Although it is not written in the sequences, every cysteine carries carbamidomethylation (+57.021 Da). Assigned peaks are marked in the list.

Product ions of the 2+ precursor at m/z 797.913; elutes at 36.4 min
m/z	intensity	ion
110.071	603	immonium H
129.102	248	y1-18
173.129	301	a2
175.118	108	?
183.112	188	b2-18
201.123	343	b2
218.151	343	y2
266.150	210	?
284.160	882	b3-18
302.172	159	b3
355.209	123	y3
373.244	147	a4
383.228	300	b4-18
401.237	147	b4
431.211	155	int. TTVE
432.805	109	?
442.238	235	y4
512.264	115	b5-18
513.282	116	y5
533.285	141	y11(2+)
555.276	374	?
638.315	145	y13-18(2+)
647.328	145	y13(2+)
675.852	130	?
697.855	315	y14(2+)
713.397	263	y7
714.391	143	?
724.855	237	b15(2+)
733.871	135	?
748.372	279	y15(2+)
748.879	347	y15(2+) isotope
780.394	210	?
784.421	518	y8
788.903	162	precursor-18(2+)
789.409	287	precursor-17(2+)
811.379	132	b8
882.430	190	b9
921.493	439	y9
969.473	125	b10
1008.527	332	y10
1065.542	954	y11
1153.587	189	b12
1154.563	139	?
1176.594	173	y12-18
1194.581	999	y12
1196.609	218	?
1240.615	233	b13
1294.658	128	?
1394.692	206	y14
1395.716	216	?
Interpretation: VTTVEGSHASLASHAK 99%
Modified residues: none | Elemental formula: C67H111N21O24 | Matched intensity: 84% | Bond coverage: 15 of 15 | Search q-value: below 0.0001 | Observed mass: 1593.811 Da | Order taken from the database: none

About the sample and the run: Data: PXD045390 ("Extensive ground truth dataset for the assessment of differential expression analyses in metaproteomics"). Proteolytic enzyme: trypsin. Instrument = Orbitrap Exploris 480; fragmentation = HCD.